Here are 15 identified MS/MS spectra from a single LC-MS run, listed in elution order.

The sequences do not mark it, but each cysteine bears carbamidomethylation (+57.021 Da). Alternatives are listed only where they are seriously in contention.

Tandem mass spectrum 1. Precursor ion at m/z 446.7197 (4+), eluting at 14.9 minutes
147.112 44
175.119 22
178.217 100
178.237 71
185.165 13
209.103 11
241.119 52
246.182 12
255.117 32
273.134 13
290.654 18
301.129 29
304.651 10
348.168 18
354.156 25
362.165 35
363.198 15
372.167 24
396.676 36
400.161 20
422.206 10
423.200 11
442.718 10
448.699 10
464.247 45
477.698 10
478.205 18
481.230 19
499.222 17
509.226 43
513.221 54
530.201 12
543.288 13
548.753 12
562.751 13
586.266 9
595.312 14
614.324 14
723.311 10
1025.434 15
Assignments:
  175.12 y1+
  363.20 y3+
  464.25 y4+
  448.70 b8++
  1025.43 b9+
  513.22 b9++
  562.75 b10++
Putative IDs: {"AGESEHREEVPVTTSR": "fairly confident"}
Monoisotopic mass: 1782.8497 Da
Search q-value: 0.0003

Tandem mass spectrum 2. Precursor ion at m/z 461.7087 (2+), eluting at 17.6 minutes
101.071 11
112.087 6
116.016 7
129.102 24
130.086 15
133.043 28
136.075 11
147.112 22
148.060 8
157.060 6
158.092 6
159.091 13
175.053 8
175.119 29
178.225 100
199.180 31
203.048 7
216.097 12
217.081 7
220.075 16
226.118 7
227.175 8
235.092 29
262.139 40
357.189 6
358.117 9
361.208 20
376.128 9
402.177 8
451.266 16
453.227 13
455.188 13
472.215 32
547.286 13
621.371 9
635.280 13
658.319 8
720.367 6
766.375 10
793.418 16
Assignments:
  147.11 y1+
  262.14 y2+
  361.21 y3+
  547.29 y4+
  376.13 b3+
  129.10 y1-H2O+
  130.09 y1-NH3+
  658.32 y5-NH3+
  358.12 b3-H2O+
  133.04 a1+
  220.08 a2+
  402.18 internal SQW
  101.07 Imm-Q
  159.09 Imm-W
Putative IDs: {"CSQWVDK": "confident"}
Monoisotopic mass: 921.4015 Da
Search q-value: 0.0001

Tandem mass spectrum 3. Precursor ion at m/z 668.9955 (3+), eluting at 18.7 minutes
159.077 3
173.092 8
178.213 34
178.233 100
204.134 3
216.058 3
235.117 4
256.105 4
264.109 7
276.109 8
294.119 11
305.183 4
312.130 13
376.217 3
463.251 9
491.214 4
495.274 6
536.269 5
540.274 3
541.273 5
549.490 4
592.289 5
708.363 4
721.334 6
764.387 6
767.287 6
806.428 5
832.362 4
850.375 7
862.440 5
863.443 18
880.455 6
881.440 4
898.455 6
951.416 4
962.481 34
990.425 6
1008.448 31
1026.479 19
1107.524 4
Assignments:
  463.25 y4+
  592.29 y5+
  721.33 y6+
  850.38 y7+
  951.42 y8+
  1008.45 y9+
  1107.52 y10+
  173.09 b2+
  898.46 b9+
  832.36 y7-H2O+
  990.43 y9-H2O+
  880.46 b9-H2O+
  881.44 b9-NH3+
Putative IDs: {"TAVKPADQSVGTEEETNTK": "fairly confident"}
Monoisotopic mass: 2003.9647 Da
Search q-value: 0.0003

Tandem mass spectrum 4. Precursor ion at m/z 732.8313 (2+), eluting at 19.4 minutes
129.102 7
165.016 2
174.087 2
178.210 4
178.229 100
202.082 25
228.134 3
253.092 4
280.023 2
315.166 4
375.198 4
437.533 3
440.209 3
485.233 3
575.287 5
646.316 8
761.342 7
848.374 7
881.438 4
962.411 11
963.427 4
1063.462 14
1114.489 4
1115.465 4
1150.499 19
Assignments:
  375.20 y3+
  646.32 y6+
  761.34 y7+
  848.37 y8+
  962.41 y9+
  1063.46 y10+
  1150.50 y11+
  202.08 b2+
  315.17 b3+
  485.23 b5-H2O+
  174.09 a2+
  228.13 internal NL
Putative IDs: {"SNLSTNSDAAEAER": "confident"}
Monoisotopic mass: 1463.6488 Da
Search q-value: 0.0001

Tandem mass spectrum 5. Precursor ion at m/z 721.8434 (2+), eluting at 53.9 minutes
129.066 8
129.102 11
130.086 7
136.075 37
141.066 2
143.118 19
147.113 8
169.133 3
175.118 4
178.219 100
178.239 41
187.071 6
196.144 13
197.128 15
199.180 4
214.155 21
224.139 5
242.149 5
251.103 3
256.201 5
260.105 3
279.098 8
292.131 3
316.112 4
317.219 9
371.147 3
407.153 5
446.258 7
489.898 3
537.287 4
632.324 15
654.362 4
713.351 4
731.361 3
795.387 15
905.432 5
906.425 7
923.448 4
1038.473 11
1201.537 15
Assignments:
  147.11 y1+
  317.22 y3+
  446.26 y4+
  632.32 y6+
  795.39 y7+
  923.45 y8+
  1038.47 y9+
  1201.54 y10+
  242.15 b2+
  129.10 y1-H2O+
  130.09 y1-NH3+
  905.43 y8-H2O+
  906.43 y8-NH3+
  224.14 b2-H2O+
  214.16 a2+
  316.11 internal GEE
  407.15 internal YDQ
  136.08 Imm-Y
Putative IDs: {"QIYDQYGEEGLK": "confident"}
Monoisotopic mass: 1441.6725 Da
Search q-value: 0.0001

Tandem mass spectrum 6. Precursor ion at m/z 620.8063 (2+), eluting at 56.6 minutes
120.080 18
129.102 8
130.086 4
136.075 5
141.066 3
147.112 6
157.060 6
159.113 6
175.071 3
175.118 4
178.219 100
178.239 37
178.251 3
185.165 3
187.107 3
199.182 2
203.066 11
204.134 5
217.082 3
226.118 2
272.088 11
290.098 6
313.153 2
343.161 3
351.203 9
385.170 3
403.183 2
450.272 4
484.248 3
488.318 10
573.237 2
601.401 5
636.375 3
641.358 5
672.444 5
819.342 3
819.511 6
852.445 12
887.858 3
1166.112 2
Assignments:
  147.11 y1+
  204.13 y2+
  351.20 y3+
  450.27 y4+
  636.38 y6+
  852.45 y8+
  203.07 b2+
  290.10 b3+
  129.10 y1-H2O+
  130.09 y1-NH3+
  187.11 y2-NH3+
  272.09 b3-H2O+
  175.07 a2+
  403.18 internal SVSE
  120.08 Imm-F
Putative IDs: {"SDSVSESVVFGK": "confident"}
Monoisotopic mass: 1239.5983 Da
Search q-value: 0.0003

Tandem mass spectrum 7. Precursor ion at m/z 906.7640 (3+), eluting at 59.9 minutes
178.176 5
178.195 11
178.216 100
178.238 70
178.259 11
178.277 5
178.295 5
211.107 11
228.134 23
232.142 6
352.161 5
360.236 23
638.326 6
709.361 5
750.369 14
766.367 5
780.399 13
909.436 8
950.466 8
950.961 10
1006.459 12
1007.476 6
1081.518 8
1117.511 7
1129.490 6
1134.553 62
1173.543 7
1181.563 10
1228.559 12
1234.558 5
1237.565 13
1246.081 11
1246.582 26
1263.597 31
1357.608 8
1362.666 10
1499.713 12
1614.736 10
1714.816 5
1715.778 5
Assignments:
  360.24 y3+
  638.33 y5+
  709.36 y6+
  780.40 y7+
  909.44 y8+
  1134.55 y10+
  1263.60 y11+
  1362.67 y12+
  1499.71 y13+
  750.37 y13++
  1614.74 y14+
  950.47 y17++
  1181.56 y21++
  1246.08 y22++
  228.13 b2+
  1246.58 y11-NH3+
  1237.57 y22-NH3++
  211.11 b2-NH3+
  352.16 internal VDH
  950.96 y17++ iso1
Putative IDs: {"VQESNNFSVVDHVEPQEAAYDGRK": "confident"}
Monoisotopic mass: 2717.2681 Da
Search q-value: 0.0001

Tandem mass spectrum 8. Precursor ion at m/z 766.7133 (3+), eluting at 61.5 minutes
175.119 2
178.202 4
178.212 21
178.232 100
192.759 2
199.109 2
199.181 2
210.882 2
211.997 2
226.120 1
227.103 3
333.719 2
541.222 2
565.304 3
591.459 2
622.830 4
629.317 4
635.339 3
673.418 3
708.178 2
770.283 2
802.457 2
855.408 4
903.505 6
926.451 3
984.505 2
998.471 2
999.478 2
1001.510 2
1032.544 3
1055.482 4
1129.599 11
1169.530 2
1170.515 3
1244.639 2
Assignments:
  673.42 y5+
  802.46 y6+
  903.51 y7+
  1032.54 y8+
  1129.60 y9+
  565.30 y9++
  629.32 b5+
  855.41 b7+
  926.45 b8+
  1055.48 b9+
  1169.53 b10+
  998.47 b17++
  541.22 internal PEAEN
Putative IDs: {"KEEIEPEAENPETEAWLRK": "confident"}
Monoisotopic mass: 2297.1176 Da
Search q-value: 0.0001

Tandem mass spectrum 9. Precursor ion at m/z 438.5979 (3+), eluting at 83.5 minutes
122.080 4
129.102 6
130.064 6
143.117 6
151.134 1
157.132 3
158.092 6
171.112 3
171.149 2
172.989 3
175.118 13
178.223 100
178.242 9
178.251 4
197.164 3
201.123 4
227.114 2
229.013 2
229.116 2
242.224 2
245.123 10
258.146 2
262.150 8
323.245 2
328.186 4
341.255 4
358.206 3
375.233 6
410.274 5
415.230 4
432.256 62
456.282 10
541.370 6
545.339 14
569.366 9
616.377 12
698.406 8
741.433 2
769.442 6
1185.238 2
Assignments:
  175.12 y1+
  262.15 y2+
  375.23 y3+
  432.26 y4+
  545.34 y5+
  616.38 y6+
  341.26 b3+
  456.28 b4+
  569.37 b5+
  698.41 b6+
  769.44 b7+
  158.09 y1-NH3+
  245.12 y2-NH3+
  358.21 y3-NH3+
  415.23 y4-NH3+
  323.25 b3-H2O+
  541.37 a5+
  143.12 internal LG-CO
  171.11 internal LG
  201.12 internal LS
  229.12 internal DI
  258.15 internal GLS
  328.19 internal LVD
Putative IDs: {"KLVDIEALGLSR": "confident"}
Monoisotopic mass: 1312.7715 Da
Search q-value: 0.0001

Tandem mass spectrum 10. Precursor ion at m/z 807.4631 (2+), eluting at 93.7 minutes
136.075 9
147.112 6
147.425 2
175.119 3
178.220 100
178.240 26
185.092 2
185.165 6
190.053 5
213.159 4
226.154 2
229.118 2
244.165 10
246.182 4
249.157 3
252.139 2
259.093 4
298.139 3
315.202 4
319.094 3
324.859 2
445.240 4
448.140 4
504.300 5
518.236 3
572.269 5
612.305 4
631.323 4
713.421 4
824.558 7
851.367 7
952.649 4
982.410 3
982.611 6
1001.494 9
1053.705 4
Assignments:
  147.11 y1+
  246.18 y2+
  824.56 y8+
  952.65 y9+
  1053.71 y10+
  190.05 b1+
  319.09 b2+
  448.14 b3+
Putative IDs: {"(+42.01)-M(+15.99)EEITKPVLVGIVK": "fairly confident"}
Monoisotopic mass: 1612.9110 Da
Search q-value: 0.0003

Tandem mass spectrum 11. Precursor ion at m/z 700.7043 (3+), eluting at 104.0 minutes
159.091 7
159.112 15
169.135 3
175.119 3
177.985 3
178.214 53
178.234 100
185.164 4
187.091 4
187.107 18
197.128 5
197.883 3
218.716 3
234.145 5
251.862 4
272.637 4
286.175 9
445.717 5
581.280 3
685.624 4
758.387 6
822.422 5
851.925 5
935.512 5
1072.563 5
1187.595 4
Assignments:
  234.15 y2+
  822.42 y8+
  935.51 y9+
  1072.56 y10+
  1187.60 y11+
  758.39 y14++
  187.11 b2+
  286.18 b3+
  159.11 a2+
  159.09 Imm-W
Putative IDs: {"SVVLWSIQDHITTIGTDSK": "fairly confident"}
Monoisotopic mass: 2099.0899 Da
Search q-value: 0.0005

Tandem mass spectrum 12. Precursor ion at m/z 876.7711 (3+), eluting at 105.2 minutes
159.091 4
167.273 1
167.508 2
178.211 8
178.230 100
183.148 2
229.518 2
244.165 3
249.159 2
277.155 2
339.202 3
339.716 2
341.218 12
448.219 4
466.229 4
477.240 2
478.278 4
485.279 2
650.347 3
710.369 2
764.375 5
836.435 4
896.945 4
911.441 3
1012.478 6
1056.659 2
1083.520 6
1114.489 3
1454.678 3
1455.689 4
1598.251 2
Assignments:
  244.17 y2+
  341.22 y3+
  478.28 y4+
  764.38 y8+
  911.44 y9+
  1012.48 y10+
  1083.52 y11+
  1454.68 y14+
  896.95 y17++
  466.23 b4+
  650.35 b6+
  836.44 b7+
  448.22 b4-H2O+
  339.20 internal PLQ
  159.09 Imm-W
  1455.69 y14+ iso1
Putative IDs: {"SSKYIAWPLQGWQATFGGGDHPPK": "fairly confident"}
Monoisotopic mass: 2627.2921 Da
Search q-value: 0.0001

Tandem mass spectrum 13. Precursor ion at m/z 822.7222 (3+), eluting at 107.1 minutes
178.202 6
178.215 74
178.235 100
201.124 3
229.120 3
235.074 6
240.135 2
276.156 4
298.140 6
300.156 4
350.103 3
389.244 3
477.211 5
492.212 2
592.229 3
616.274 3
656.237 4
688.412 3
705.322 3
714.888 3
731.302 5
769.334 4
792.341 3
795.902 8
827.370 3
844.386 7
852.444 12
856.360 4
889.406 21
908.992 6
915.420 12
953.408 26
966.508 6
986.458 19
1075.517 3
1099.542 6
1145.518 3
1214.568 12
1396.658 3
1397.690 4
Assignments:
  656.24 y5+
  769.33 y6+
  856.36 y7+
  953.41 y8+
  477.21 y8++
  616.27 b5+
  731.30 b6+
  844.39 b7+
  915.42 b8+
  986.46 b9+
  1099.54 b10+
  1214.57 b11+
  705.32 y6-CH4SO+
  889.41 y8-CH4SO+
  1075.52 y10-CH4SO+
  1396.66 b13-H2O+
  300.16 internal DLA
  350.10 internal SM(+15.99)D
Putative IDs: {"YLSHDDLAALDLSVPSLCSM(+15.99)DK": "confident"}
Monoisotopic mass: 2465.1454 Da
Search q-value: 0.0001

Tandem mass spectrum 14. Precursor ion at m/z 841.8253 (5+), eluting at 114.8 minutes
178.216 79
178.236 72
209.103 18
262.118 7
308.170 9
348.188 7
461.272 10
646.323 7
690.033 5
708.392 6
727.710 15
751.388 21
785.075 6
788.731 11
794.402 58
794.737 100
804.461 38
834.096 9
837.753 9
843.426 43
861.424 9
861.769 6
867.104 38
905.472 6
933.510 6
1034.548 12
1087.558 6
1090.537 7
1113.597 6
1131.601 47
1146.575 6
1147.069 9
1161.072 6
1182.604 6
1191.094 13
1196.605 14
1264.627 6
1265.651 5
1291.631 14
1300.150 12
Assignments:
  348.19 y4+
  461.27 y5+
  804.46 y8+
  933.51 y9+
  1034.55 y10+
  1131.60 y11+
  1291.63 y12+
  646.32 y12++
  209.10 b2+
  308.17 b3+
  708.39 b14++
  727.71 b21+++
  751.39 b22+++
  1191.09 b23++
  794.40 b23+++
  1264.63 b24++
  843.43 b24+++
  1300.15 b25++
  867.10 b25+++
  1113.60 y11-H2O+
  794.74 b23+++ iso1
Putative IDs: {"HAVLGAANSRPDLILTGHQDNAEFALAMCPTEPFVLSGGK": "fairly confident"}
Monoisotopic mass: 4204.0834 Da
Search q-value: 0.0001

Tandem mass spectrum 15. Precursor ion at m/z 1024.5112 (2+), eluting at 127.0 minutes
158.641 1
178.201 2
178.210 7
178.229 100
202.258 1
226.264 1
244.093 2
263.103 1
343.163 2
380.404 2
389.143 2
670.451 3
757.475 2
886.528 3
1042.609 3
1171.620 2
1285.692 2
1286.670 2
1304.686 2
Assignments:
  670.45 y6+
  757.48 y7+
  886.53 y8+
  1042.61 y10+
  1285.69 y12+
  263.10 b2+
  389.14 b4-H2O+
Putative IDs: {"DFGSLNENEGVESPLSLLK": "fairly confident"}
Monoisotopic mass: 2047.0110 Da
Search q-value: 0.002

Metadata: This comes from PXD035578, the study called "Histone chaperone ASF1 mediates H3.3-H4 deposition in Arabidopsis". The specimen is from Arabidopsis thaliana. The sample: strain: Col-0; method: IP-MS, 140 min gradient, Orbitrap. Enzymatic digestion was performed using trypsin. Fragmentation used: HCD.